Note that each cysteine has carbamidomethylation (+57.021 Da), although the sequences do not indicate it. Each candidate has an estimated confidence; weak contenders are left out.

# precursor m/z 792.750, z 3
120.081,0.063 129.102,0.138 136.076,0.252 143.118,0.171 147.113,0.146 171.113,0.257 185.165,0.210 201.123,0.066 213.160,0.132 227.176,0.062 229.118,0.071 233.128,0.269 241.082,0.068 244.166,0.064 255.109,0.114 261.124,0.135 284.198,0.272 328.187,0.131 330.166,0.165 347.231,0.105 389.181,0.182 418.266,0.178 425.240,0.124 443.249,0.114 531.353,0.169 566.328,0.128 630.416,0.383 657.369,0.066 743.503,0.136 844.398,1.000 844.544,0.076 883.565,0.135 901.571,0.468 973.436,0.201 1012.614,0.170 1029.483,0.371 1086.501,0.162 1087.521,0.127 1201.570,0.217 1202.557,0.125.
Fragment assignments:
y1-H2O: 129.102
imm. Y: 136.076
y1: 147.113
a2: 185.165
y4-NH3²⁺: 201.123
b2: 213.160
int. VLA: 284.198
int. TVE: 330.166
y3: 347.231
int. PYQ: 389.181
y4: 418.266
y5: 531.353
b6-H2O: 566.328
y6: 630.416
y7: 743.503
y8: 844.544
y9-H2O: 883.565
y9: 901.571
y10-NH3: 1012.614
b10: 1086.501
Peptide candidates:
1. VLNGTVEEEDPYQGTIVLATVK as its M+1 isotope, probability 90%
PTMs: none; Formula: C105H171N25O37; Monoisotopic mass: 2374.2268 Da; Matched intensity: 49%; Backbone bonds with an ion: 10 of 21; Source protein: Methionine synthase (MTR, Q99707); Location: 760-781; Taxon: Homo sapiens

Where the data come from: The sample analysed here came from Homo sapiens. Digestion was done with trypsin. The technique used to fragment the peptides was HCD.